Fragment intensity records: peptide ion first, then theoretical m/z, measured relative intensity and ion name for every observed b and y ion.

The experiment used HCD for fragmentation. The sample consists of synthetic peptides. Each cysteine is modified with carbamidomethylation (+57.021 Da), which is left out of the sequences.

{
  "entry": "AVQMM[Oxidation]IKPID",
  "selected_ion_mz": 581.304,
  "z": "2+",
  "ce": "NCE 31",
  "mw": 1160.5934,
  "peaks": [[344.182, 1000, "y3"], [171.113, 854, "b2"], [472.277, 833, "y4"], [299.171, 824, "b3"], [863.437, 668, "y7"], [732.396, 464, "y6"], [585.361, 315, "y5"], [991.495, 311, "y8"], [134.045, 265, "y1"], [577.247, 226, "b5"], [496.251, 198, "y8²⁺"], [690.331, 162, "b6"], [430.212, 144, "b4"], [247.129, 112, "y2"], [366.702, 75, "y6²⁺"], [432.222, 65, "y7²⁺"], [458.243, 39, "b8²⁺"], [818.426, 37, "b7"], [409.717, 30, "b7²⁺"], [545.785, 28, "y9²⁺"], [915.479, 23, "b8"], [1028.563, 13, "b9"]]
}

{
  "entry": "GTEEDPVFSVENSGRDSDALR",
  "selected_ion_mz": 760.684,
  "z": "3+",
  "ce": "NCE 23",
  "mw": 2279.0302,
  "peaks": [[874.932, 1000, "y16²⁺"], [932.445, 387, "y17²⁺"], [996.966, 293, "y18²⁺"], [776.871, 213, "y14²⁺"], [703.337, 182, "y13²⁺"], [532.189, 167, "b5"], [1061.479, 157, "b10"], [1061.488, 157, "y19²⁺"], [417.162, 69, "b4"], [159.076, 66, "b2"], [659.821, 51, "y12²⁺"], [288.119, 45, "b3"], [826.405, 44, "y15²⁺"], [610.287, 37, "y11²⁺"], [728.310, 30, "b7"], [359.240, 14, "y3"], [545.765, 14, "y10²⁺"], [629.241, 5, "b6"], [488.744, 5, "y9²⁺"], [445.228, 4, "y8²⁺"], [676.326, 4, "y6"], [561.299, 4, "y5"], [175.119, 3, "y1"]]
}

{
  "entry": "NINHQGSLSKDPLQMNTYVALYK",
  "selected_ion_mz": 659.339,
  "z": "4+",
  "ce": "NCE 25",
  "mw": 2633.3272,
  "peaks": [[766.894, 1000, "b14²⁺"], [702.865, 772, "b13²⁺"], [971.520, 566, "y8"], [857.477, 553, "y7"], [756.429, 431, "y6"], [832.415, 385, "b15²⁺"], [147.113, 383, "y1"], [803.074, 356, "y21³⁺"], [511.599, 354, "b14³⁺"], [626.976, 331, "b17³⁺"], [1102.560, 306, "y9"], [310.176, 302, "y2"], [889.436, 299, "b16²⁺"], [228.134, 296, "b2"], [593.366, 289, "y5"], [646.323, 280, "b12²⁺"], [494.297, 266, "y4"], [597.797, 226, "b11²⁺"], [607.295, 202, "b5"]]
}

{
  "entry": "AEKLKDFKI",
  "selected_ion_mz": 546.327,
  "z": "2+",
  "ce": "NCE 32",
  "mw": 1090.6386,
  "peaks": [[480.779, 1000, "b8²⁺"], [763.471, 516, "y6"], [685.388, 485, "b6"], [446.287, 471, "y7²⁺"], [407.265, 461, "y3"], [891.566, 398, "y7"], [650.387, 392, "y5"], [442.266, 356, "b4"], [832.456, 333, "b7"], [201.087, 312, "b2"], [260.197, 250, "y2"], [329.182, 137, "b3"], [132.102, 124, "y1"], [570.361, 112, "b5"], [960.551, 97, "b8"], [510.808, 94, "y8²⁺"]]
}